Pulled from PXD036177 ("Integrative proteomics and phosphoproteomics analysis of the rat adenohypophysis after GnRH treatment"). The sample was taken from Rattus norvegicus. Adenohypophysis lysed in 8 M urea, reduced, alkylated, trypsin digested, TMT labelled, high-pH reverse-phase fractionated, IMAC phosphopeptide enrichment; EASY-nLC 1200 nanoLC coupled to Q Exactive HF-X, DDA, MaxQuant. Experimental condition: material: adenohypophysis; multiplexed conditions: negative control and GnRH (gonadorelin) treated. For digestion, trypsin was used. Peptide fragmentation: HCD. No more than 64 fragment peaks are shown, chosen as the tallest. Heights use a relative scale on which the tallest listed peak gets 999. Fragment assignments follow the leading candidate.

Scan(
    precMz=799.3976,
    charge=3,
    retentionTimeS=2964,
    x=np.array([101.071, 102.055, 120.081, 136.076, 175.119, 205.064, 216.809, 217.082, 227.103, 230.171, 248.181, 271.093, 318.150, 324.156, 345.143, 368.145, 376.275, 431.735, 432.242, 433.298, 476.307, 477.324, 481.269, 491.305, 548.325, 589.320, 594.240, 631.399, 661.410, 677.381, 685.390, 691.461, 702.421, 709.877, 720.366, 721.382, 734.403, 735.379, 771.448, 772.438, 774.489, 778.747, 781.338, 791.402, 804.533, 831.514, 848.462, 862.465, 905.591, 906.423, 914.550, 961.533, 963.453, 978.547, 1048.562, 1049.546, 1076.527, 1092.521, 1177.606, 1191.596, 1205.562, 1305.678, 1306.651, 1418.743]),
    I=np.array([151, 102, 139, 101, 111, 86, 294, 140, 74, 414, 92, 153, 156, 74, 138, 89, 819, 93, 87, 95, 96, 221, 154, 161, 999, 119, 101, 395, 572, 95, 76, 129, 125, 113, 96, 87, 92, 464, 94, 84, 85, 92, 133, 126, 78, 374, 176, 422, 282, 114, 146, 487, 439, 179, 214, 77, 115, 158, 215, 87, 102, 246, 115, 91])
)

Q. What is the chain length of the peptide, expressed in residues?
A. A total of 19 residues.

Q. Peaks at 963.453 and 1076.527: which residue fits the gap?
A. With a residue mass of 113.084, leucine or isoleucine (L/I) matches the gap of 113.074.

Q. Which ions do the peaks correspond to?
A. 175.119: y_1, 735.379: y_6, 848.462: y_7, 1092.521: y_9, 1191.596: y_10, 589.320: b_3, 720.366: b_4, 791.402: b_5, 906.423: b_6, 963.453: b_7, 1076.527: b_8, 1205.562: b_9, 101.071: imm. Q, 102.055: imm. E, 120.081: imm. F, 230.171: whole tag

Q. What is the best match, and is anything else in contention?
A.
  (tmt)-VMEMADGIEVEDLPQFTSR (99%)
Probably co-isolated: (tmt)-FVGGSGQVSEQIM(ox)GLLGDK(tmt)/3 at m/z 799.44, with 376.275: y_1, 476.307: b_2, 491.305: y_2, 548.325: y_3, 661.410: y_4, 677.381: b_5, 734.403: b_6, 774.489: y_5, 831.514: y_6, 862.465: b_7, 961.533: b_8, 978.547: y_7, 1048.562: b_9, 1177.606: b_10, 1418.743: b_12